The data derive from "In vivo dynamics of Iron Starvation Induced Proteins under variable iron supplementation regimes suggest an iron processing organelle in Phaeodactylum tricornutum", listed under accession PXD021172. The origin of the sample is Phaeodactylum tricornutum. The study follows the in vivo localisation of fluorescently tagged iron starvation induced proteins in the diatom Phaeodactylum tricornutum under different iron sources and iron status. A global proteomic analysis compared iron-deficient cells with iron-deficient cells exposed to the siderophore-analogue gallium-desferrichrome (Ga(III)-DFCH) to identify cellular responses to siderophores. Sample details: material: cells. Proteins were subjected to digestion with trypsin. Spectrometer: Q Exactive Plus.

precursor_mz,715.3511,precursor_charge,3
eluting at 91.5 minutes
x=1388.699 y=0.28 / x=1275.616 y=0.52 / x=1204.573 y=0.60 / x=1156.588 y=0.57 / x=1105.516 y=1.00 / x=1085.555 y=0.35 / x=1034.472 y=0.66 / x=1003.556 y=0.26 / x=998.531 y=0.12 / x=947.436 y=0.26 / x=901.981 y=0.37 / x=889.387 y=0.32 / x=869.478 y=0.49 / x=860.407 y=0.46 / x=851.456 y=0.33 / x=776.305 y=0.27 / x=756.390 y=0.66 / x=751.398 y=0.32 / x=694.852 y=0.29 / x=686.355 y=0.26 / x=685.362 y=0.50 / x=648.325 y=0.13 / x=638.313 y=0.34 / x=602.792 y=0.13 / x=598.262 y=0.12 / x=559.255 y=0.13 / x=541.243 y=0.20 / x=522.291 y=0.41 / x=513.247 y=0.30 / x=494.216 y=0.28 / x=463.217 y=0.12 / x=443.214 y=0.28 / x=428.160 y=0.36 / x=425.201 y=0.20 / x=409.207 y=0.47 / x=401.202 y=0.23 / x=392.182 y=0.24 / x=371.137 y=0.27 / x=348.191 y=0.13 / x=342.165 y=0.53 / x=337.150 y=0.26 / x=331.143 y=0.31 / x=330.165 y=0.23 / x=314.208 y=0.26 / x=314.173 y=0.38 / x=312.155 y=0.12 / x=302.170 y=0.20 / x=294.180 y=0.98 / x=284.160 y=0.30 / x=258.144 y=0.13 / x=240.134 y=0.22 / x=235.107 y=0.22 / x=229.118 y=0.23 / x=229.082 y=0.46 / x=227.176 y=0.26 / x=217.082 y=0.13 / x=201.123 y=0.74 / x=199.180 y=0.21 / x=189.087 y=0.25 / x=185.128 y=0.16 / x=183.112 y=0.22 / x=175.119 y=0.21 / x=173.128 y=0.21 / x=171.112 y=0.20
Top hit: EVC(+57.02)GIGC(+57.02)LVASELAYLDFK - 0.99
Modifications: carbamidomethylation on C3 and carbamidomethylation on C7
Formula: C95H150N22O30S2
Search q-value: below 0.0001
Species: Phaeodactylum tricornutum
Precursor neutral mass: 2143.031 Da
Assignments:
* 294.180 = y2
* 409.207 = y3
* 522.291 = y4
* 685.362 = y5
* 756.390 = y6
* 869.478 = y7
* 998.531 = y8
* 1085.555 = y9
* 1156.588 = y10
* 229.118 = b2
* 559.255 = b5
* 776.305 = b7
* 889.387 = b8
* 392.182 = y3-NH3
* 851.456 = y7-H2O
* 371.137 = b3-H2O
* 428.160 = b4-H2O
* 541.243 = b5-H2O
* 598.262 = b6-H2O
* 201.123 = a2
* 240.134 = internal VAS-H2O
* 258.144 = internal VAS
* 312.155 = internal SEL-H2O
* 314.173 = internal ELA
* 330.165 = internal SEL
* 331.143 = internal C(+57.02)GI
* 348.191 = internal LAY
* 401.202 = internal ASEL
* 463.217 = internal AYLD